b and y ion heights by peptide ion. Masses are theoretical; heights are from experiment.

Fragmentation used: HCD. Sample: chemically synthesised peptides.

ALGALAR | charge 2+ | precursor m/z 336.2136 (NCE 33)
487.299	100 y5
175.119	38 y1
242.150	15 b3
185.128	12 b2
359.240	8 y3
430.277	8 y4
246.156	6 y2
600.383	5 y6
313.187	3 b4

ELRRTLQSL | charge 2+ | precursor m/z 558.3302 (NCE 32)
493.809	100 y8^2+
492.783	30 b8^2+
219.134	22 y2
437.267	17 y7^2+
449.267	11 b7^2+
132.102	10 y1
385.238	7 b6^2+
717.425	5 y6
328.696	4 b5^2+
347.193	3 y3
399.235	3 b3
555.336	3 b4
278.172	2 b4^2+
769.468	2 b6
243.134	1 b2

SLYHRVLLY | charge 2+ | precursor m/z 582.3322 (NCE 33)
963.541	100 y7
800.478	91 y6
435.253	66 b7^2+
378.711	47 b6^2+
182.081	45 y1
869.499	45 b7
663.419	36 y5
201.123	32 b2
482.274	32 y7^2+
400.742	30 y6^2+
491.795	26 b8^2+
329.177	25 b5^2+
295.165	24 y2
657.347	24 b5
756.415	22 b6
982.583	13 b8
538.816	5 y8^2+
501.246	4 b4

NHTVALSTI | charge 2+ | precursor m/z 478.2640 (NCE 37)
252.109	100 b2
132.102	90 y1
523.262	73 b5
452.225	42 b4
353.157	37 b3
233.150	24 y2

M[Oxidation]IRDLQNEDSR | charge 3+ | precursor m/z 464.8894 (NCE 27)
620.263	100 y5
262.151	71 y2
645.339	51 b5
377.178	38 y3
506.221	31 y4
773.397	22 b6
532.255	21 b4
444.224	16 b7^2+
387.202	15 b6^2+
566.771	15 y9^2+
266.631	10 b4^2+
323.173	9 b5^2+
623.313	6 y10^2+
175.119	5 y1
310.635	5 y5^2+
748.322	5 y6
887.440	5 b7
261.127	3 b2
508.745	3 b8^2+
374.665	2 y6^2+
417.228	1 b3

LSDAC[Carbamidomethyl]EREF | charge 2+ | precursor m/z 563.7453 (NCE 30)
926.367	100 y7
1013.399	84 y8
740.303	47 y5
811.340	40 y6
201.123	37 b2
166.086	35 y1
580.273	23 y4
316.150	17 b3
451.230	9 y3
507.203	5 y8^2+

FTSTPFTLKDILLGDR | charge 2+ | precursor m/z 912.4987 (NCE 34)
1387.794	100 y12
694.401	66 y12^2+
929.541	52 y8
175.119	44 y1
686.420	44 y6
801.446	44 y7
249.123	34 b2
1143.673	33 y10
1042.625	26 y9
460.251	15 y4
347.167	14 y3
645.874	14 y11^2+
1290.742	13 y11
573.336	10 y5
626.335	10 b11^2+
1251.662	10 b11
788.441	9 y14^2+
895.456	9 b8
1488.842	8 y13

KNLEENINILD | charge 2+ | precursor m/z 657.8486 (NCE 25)
1068.568	100 b9
534.788	73 b9^2+
955.484	71 b8
247.129	62 y2
478.246	53 b8^2+
841.441	19 b7
591.330	10 b10^2+
728.357	9 b6
421.224	8 b7^2+
360.213	5 y3
474.256	5 y4
485.272	5 b4
614.314	5 b5
356.229	3 b3
134.045	1 y1

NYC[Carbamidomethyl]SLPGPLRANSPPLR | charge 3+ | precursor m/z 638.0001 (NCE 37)
637.870	100 y12^2+
817.943	42 y15^2+
737.928	32 y14^2+
175.119	18 y1
694.412	10 y13^2+
278.114	9 b2
482.309	9 y4
589.344	8 y11^2+
438.144	6 b3
754.421	5 y7
683.383	4 y6
560.833	3 y10^2+
569.341	3 y5
899.475	2 y16^2+

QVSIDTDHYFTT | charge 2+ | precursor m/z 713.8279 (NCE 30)
1199.521	100 y10
228.134	76 b2
999.405	54 y8
221.113	50 y2
120.066	39 y1
315.166	23 b3
668.304	23 y5
884.378	19 y7
1112.490	16 y9
783.331	12 y6
1298.590	7 y11
1059.474	6 b9
531.245	5 y4
896.411	5 b8
368.182	4 y3
428.250	4 b4
530.241	4 b9^2+
1206.543	4 b10

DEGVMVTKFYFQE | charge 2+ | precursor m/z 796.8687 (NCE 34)
302.098	100 b3
245.077	47 b2
401.167	27 b4
148.060	16 y1
962.462	14 y7
276.119	11 y2
1192.571	11 y9
532.207	9 b5
861.414	8 y6
1061.530	8 y8
423.187	7 y3
1007.487	6 b9
1170.550	5 b10
631.276	4 b6
733.319	3 y5
860.418	1 b8